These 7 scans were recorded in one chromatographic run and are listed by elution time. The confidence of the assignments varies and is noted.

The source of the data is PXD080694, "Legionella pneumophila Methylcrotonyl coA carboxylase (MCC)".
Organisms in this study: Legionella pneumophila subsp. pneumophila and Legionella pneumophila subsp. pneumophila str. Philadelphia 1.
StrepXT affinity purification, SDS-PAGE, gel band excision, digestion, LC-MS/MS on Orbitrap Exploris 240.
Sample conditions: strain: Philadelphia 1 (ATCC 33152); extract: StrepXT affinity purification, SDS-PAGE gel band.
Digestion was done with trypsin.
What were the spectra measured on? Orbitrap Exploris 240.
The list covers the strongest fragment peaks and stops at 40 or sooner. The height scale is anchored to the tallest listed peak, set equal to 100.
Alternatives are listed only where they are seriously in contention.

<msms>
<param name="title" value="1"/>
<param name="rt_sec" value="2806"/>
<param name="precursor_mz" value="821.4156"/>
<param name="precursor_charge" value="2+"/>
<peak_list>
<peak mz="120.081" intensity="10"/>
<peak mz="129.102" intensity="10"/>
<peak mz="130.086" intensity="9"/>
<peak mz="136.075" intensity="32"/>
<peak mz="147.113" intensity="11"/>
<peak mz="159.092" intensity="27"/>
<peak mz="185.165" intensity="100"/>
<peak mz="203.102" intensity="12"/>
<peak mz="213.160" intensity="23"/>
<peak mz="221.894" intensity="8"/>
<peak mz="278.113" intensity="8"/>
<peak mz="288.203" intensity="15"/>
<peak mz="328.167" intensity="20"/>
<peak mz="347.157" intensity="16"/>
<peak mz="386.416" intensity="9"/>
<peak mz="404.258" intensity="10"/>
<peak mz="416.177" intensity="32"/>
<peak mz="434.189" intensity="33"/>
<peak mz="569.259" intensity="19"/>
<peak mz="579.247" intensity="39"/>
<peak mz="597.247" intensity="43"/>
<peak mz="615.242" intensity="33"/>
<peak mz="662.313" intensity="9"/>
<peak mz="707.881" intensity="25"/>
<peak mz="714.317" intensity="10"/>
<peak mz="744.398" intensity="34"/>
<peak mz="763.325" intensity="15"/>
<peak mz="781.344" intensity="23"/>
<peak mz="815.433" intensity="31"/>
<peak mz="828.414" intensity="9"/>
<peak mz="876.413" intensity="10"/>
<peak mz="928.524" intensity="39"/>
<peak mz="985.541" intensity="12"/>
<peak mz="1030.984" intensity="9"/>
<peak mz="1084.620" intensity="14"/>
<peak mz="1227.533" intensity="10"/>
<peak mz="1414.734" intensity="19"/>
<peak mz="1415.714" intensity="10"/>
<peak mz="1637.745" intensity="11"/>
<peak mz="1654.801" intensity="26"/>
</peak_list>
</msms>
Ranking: {"[Formyl]-LWDDGVIAPQDTRK": "fairly confident, 90%"}
Precursor mass error: +0.5 ppm
Bonds covered: 8 of 13
Assigned peaks: 147.113 = y1 | 404.258 = y3 | 744.398 = y6 | 815.433 = y7 | 928.524 = y8 | 1084.620 = y10 | 328.167 = b2 | 615.242 = b5 | 714.317 = b6 | 129.102 = y1-H2O | 130.086 = y1-NH3 | 159.092 = imm. W

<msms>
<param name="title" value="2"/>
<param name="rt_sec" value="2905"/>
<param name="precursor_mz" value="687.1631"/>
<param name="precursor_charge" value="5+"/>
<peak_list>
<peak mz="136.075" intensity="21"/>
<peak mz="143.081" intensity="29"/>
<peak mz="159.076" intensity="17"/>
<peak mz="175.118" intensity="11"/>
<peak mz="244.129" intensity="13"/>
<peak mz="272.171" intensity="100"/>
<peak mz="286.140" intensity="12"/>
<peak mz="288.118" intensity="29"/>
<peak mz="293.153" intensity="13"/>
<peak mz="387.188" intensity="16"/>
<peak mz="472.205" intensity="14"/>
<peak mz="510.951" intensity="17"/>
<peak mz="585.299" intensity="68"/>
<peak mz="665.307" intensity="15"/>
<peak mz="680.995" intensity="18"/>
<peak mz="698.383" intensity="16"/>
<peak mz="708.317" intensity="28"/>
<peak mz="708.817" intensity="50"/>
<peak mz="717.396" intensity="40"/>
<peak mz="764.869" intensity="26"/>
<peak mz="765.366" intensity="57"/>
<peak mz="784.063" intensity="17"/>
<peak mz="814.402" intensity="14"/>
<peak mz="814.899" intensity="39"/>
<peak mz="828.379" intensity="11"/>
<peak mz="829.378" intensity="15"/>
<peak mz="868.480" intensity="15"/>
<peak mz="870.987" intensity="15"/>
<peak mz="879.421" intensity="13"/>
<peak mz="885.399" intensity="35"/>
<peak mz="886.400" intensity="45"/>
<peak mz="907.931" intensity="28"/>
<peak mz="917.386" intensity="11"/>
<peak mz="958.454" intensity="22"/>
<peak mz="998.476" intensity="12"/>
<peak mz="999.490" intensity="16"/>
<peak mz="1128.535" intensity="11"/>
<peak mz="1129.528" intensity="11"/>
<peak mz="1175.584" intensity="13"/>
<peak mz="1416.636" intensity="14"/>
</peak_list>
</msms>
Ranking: {"K[Carbamidomethyl]KPDSIHRVDTVPPLYDSEDLTGIIPTDPR": "doubtful, 10%", "KK[Carbamidomethyl]PDSIHRVDTVPPLYDSEDLTGIIPTDPR": "doubtful, 10%", "[Carbamidomethyl]-KKPDSIHRVDTVPPLYDSEDLTGIIPTDPR": "doubtful, 5%", "KKPDSIH[Carbamidomethyl]RVDTVPPLYDSEDLTGIIPTDPR": "doubtful, 5%"}
Assigned peaks, assuming the first: 175.118 = y1 | 272.171 = y2 | 585.299 = y5 | 293.153 = y5²⁺ | 698.383 = y6 | 868.480 = y8 | 764.869 = y14²⁺ | 717.396 = b12²⁺ | 510.951 = b13³⁺ | 870.987 = b15²⁺ | 1175.584 = b20²⁺ | 784.063 = b20³⁺ | 387.188 = int(DLTG) | 136.075 = imm. Y

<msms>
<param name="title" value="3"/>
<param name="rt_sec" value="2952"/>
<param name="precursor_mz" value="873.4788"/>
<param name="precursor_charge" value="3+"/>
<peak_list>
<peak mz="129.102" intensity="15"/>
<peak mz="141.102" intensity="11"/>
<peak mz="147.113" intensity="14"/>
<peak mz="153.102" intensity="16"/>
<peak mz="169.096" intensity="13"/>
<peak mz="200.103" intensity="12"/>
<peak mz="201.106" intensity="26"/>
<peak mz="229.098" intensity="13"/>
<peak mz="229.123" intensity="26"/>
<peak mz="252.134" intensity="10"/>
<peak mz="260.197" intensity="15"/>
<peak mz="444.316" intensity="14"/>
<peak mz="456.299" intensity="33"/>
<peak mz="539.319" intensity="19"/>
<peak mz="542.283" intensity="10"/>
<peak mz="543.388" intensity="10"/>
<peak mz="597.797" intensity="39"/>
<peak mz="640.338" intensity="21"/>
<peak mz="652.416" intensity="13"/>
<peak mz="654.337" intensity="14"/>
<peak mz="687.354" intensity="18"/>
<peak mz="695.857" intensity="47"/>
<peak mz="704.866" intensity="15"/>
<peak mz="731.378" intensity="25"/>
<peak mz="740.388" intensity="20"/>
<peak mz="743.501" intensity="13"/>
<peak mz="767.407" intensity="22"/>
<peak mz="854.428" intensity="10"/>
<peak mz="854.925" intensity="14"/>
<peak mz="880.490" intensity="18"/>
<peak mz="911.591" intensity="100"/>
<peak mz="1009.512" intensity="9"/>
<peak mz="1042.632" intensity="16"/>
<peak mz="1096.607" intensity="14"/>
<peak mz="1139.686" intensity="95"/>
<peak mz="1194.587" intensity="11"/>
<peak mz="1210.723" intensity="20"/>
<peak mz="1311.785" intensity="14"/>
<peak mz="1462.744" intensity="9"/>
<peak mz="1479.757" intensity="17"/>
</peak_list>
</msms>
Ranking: {"LDAQTSAHK[Carbamidomethyl]GQLTAPMPATVVAILK": "tentative, 40%", "LDAQTSAH[Carbamidomethyl]KGQLTAPMPATVVAILK": "doubtful, 25%"}
Assigned peaks, assuming the first: 147.113 = y1 | 260.197 = y2 | 444.316 = y4 | 543.388 = y5 | 743.501 = y7 | 911.591 = y9 | 456.299 = y9²⁺ | 1042.632 = y10 | 1139.686 = y11 | 1210.723 = y12 | 1009.512 = b9 | 1194.587 = b11 | 597.797 = b11²⁺ | 654.337 = b12²⁺ | 704.866 = b13²⁺ | 1479.757 = b14 | 740.388 = b14²⁺ | 854.428 = b16²⁺ | 129.102 = y1-H2O | 695.857 = b13-H2O²⁺ | 731.378 = b14-H2O²⁺ | 141.102 = int(AP-CO) | 169.096 = int(AP) | 200.103 = int(AQ) | 539.319 = int(PATVVA) | 854.925 = b16²⁺ iso1

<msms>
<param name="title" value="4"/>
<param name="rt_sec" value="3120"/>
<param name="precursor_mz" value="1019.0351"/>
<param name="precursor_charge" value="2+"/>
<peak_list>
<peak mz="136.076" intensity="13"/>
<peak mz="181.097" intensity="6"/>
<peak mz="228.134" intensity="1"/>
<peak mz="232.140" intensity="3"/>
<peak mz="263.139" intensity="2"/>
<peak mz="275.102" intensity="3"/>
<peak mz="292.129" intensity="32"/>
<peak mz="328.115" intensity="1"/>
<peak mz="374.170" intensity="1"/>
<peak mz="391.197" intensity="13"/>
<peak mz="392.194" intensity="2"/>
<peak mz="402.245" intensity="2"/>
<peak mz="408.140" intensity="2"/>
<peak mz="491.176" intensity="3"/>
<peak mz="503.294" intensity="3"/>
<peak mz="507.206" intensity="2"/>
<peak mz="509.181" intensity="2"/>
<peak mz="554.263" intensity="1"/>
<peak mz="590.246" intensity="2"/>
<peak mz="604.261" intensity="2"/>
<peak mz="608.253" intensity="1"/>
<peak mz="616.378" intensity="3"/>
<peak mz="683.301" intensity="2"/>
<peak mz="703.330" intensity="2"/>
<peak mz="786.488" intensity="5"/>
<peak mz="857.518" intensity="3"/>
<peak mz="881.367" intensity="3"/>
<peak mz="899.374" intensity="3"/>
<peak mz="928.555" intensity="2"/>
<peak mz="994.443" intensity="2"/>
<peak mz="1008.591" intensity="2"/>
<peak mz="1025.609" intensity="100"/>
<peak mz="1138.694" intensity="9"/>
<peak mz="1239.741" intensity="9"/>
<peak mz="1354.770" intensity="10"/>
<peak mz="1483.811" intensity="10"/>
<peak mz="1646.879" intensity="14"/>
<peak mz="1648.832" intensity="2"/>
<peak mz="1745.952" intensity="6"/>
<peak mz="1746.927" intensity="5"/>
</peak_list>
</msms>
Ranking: {"YQVYEDTIPAAGIITGIGR": "confident, 99%"}
Precursor mass error: -1.1 ppm
Bonds covered: 14 of 18
Termini: one end was not made by the enzyme
Assigned peaks: 232.140 = y2 | 402.245 = y4 | 503.294 = y5 | 616.378 = y6 | 786.488 = y8 | 857.518 = y9 | 928.555 = y10 | 1025.609 = y11 | 1138.694 = y12 | 1239.741 = y13 | 1354.770 = y14 | 1483.811 = y15 | 1646.879 = y16 | 1745.952 = y17 | 292.129 = b2 | 391.197 = b3 | 554.263 = b4 | 683.301 = b5 | 899.374 = b7 | 1008.591 = y11-NH3 | 275.102 = b2-NH3 | 374.170 = b3-NH3 | 881.367 = b7-H2O | 994.443 = b8-H2O | 228.134 = int(QV) | 263.139 = int(VY) | 408.140 = int(YED) | 507.206 = int(VYED) | 136.076 = imm. Y

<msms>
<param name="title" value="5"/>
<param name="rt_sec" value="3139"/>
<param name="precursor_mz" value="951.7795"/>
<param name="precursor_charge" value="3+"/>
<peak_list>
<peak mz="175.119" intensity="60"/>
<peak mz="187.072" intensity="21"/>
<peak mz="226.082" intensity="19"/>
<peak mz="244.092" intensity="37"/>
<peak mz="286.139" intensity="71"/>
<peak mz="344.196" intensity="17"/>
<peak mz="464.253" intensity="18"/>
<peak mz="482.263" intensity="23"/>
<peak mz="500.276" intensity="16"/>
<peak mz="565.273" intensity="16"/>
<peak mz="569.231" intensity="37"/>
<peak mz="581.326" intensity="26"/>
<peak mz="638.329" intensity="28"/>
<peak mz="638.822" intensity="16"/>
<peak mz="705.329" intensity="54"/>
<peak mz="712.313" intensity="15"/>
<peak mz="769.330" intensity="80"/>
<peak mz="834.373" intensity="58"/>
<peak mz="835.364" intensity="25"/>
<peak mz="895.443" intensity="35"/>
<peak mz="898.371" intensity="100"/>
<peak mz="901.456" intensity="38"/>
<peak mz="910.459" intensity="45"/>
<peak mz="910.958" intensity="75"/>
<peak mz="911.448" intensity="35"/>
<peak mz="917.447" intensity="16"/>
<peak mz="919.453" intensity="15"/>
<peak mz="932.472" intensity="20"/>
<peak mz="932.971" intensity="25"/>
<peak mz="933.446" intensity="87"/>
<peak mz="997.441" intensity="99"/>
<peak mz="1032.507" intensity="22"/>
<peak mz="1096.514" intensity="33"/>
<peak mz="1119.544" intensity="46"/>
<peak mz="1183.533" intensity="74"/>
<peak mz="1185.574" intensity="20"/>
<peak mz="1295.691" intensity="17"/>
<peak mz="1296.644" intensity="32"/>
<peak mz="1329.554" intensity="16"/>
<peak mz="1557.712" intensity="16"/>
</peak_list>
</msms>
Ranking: {"EGVITVEDGNGLENELSVVEGM[Oxidation]QFDR as its M+1 isotope": "leaning, 75%", "EGVITVEDGN[Deamidated]GLENELSVVEGM[Oxidation]QFDR": "doubtful, 15%"}
Assigned peaks, assuming the first: 175.119 = y1 | 565.273 = y4 | 712.313 = y5 | 769.330 = y6 | 898.371 = y7 | 997.441 = y8 | 1096.514 = y9 | 1183.533 = y10 | 1296.644 = y11 | 187.072 = b2 | 286.139 = b3 | 500.276 = b5 | 705.329 = y6-CH4SO | 834.373 = y7-CH4SO | 933.446 = y8-CH4SO | 1032.507 = y9-CH4SO | 1119.544 = y10-CH4SO | 482.263 = b5-H2O | 581.326 = b6-H2O | 226.082 = int(EN-H2O) | 244.092 = int(EN)

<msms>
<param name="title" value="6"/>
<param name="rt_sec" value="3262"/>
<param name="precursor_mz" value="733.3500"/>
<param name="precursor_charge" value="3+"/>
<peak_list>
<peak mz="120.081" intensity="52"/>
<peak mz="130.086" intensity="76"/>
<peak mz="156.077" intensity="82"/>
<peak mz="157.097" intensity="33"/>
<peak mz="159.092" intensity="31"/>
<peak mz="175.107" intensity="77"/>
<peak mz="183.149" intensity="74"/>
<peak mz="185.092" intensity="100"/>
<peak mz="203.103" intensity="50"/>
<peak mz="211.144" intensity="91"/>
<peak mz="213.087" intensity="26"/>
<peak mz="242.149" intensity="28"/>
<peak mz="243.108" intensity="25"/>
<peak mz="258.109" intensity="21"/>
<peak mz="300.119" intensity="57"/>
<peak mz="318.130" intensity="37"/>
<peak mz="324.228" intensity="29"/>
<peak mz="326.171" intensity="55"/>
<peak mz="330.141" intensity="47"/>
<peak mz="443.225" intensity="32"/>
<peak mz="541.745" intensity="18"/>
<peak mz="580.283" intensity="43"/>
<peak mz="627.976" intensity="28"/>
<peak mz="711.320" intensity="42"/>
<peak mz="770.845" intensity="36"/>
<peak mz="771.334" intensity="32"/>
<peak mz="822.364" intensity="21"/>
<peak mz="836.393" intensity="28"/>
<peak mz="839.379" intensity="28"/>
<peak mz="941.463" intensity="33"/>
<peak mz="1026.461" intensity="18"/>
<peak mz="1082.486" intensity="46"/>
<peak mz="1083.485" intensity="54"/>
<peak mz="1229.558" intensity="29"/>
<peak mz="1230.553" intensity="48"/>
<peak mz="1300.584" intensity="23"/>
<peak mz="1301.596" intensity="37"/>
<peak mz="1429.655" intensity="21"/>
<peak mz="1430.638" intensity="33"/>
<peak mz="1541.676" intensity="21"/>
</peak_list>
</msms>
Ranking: {"TTDPLLQEAFGWQMHLSSH": "confident, 99%"}
Precursor mass error: +0.9 ppm
Bonds covered: 12 of 18
Termini: one end was not made by the enzyme
Assigned peaks: 156.077 = y1 | 243.108 = y2 | 330.141 = y3 | 443.225 = y4 | 580.283 = y5 | 711.320 = y6 | 839.379 = y7 | 1082.486 = y9 | 541.745 = y9²⁺ | 1229.558 = y10 | 1300.584 = y11 | 203.103 = b2 | 318.130 = b3 | 822.364 = y7-NH3 | 185.092 = b2-H2O | 300.119 = b3-H2O | 175.107 = a2 | 183.149 = int(PL-CO) | 211.144 = int(PL) | 213.087 = int(DP) | 242.149 = int(LQ) | 258.109 = int(QE) | 324.228 = int(PLL) | 326.171 = int(DPL) | 120.081 = imm. F | 159.092 = imm. W | 1083.485 = y9 iso1 | 1301.596 = y11 iso1

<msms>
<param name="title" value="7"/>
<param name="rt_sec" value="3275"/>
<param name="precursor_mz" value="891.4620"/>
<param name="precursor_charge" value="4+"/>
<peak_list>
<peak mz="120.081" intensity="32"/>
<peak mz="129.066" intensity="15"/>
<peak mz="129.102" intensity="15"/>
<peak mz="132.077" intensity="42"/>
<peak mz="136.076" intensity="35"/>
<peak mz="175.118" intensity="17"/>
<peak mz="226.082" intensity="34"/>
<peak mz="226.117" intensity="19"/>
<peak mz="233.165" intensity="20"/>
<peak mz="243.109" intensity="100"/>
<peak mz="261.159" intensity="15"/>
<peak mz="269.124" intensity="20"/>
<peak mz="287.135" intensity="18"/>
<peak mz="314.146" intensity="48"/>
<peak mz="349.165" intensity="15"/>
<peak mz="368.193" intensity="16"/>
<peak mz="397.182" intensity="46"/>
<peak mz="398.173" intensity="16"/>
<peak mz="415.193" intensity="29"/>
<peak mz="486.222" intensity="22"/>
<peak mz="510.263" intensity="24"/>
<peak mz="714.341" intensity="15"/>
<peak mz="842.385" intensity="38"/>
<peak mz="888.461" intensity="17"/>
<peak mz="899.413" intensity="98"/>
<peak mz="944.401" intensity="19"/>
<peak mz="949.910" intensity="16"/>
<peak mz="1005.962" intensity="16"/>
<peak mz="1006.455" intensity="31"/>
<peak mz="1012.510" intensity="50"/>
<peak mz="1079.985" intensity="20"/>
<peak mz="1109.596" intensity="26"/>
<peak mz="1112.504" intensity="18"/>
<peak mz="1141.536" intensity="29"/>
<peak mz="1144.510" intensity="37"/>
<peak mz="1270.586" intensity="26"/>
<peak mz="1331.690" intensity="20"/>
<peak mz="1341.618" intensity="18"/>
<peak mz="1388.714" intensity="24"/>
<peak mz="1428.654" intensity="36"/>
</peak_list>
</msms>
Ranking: none found